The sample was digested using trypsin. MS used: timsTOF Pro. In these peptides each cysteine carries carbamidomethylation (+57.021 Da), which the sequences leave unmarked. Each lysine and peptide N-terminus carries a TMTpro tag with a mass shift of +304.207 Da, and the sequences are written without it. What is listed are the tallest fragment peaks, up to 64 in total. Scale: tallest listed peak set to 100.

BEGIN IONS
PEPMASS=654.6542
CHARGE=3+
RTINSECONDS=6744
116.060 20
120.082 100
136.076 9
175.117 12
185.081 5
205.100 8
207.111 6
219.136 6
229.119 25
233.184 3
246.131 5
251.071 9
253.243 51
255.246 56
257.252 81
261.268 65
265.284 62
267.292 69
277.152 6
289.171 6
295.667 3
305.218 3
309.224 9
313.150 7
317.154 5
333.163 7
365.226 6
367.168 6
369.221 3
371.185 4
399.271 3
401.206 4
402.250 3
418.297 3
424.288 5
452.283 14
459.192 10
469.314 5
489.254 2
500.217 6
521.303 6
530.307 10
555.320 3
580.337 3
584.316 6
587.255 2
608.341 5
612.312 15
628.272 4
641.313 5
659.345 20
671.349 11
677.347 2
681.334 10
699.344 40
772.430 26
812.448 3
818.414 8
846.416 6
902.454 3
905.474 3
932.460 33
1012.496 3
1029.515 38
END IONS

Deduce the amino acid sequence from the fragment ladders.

Precursor: m/z 654.6542; charge: 3+; neutral mass: 1960.941 Da.

The y ladder begins at 19.018 (water plus a proton) and is read from the C-terminus:
y1 175.117: +156.099 = R
y3 402.250: +227.133 = a gap, perhaps A + R, or L/I + N, or Q + V
y4 530.307: +128.057 = Q
y5 659.345: +129.038 = E
y6 772.430: +113.085 = L/I
y7 932.460: +160.030 = C(+57.02)
y8 1029.515: +97.055 = P
Going from the last y ion to the whole peptide (MH+): 932.43 = a stretch of undetermined residues

b ions: N-terminus first, starting mass one proton (1.007):
b1 452.283: +451.276 = F with the terminal +304.21
b2 612.312: +160.029 = C(+57.02)
b3 699.344: +87.032 = S
b4 846.416: +147.072 = F

Given the precursor mass, the b ion at 846.416 and the y ion at 1029.515 break bonds that are 87.02 apart: S

From these steps alone: FCSFSPCLEQ<227.133>R. L is written for L/I.

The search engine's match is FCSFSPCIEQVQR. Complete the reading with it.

Gap 227.133 -> VQ (227.127)
Calculated mass 1960.946 Da; observed 1960.941 Da.

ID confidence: high, 99%
Peak assignments: imm F at 120.08, y1 at 175.12, y3 at 402.25, a1 at 424.29, b1 at 452.28, int. PCIE at 500.22, y4 at 530.31, a2 at 584.32, b2 at 612.31, int. PCIEQ at 628.27, y5 at 659.35, a3 at 671.35, b3-H2O at 681.33, b3 at 699.34, y6 at 772.43, a4 at 818.41, b4 at 846.42, y7 at 932.46, b6-H2O at 1012.50, y8 at 1029.52